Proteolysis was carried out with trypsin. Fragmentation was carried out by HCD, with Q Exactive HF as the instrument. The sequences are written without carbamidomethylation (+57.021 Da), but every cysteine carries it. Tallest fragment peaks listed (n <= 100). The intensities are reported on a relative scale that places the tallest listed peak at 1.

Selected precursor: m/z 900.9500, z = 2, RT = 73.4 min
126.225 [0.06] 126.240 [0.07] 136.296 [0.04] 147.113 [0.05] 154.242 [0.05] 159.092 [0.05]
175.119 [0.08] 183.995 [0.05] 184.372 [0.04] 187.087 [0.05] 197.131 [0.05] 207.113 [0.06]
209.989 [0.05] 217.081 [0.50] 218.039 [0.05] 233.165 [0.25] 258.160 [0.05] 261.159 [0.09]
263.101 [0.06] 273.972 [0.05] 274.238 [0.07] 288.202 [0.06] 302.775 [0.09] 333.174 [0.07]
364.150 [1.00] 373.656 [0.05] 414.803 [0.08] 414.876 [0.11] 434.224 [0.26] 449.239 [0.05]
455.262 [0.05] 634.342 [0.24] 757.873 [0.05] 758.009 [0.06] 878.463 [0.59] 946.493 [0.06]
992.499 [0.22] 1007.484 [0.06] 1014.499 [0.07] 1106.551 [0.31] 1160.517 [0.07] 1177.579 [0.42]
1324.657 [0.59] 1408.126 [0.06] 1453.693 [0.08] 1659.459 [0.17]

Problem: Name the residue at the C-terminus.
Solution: That is lysine (K).

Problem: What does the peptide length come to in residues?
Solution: Number of residues: 16.

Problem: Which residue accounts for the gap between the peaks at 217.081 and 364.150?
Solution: A gap of 147.069 fits phenylalanine (F), residue mass 147.068.

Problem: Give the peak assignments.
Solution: 147.113 y1, 217.081 b2, 233.165 internal FI-CO, 261.159 internal FI, 263.101 internal DF, 333.174 y3, 364.150 b3, 434.224 y4, 449.239 internal FSLT, 634.342 y6, 878.463 y8, 992.499 y9, 1106.551 y10, 1177.579 y11, 1324.657 y12

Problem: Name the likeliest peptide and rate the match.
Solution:
#1 TDFIFANNPFSLTGEK (highly likely)

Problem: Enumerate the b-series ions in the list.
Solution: b2 and b3.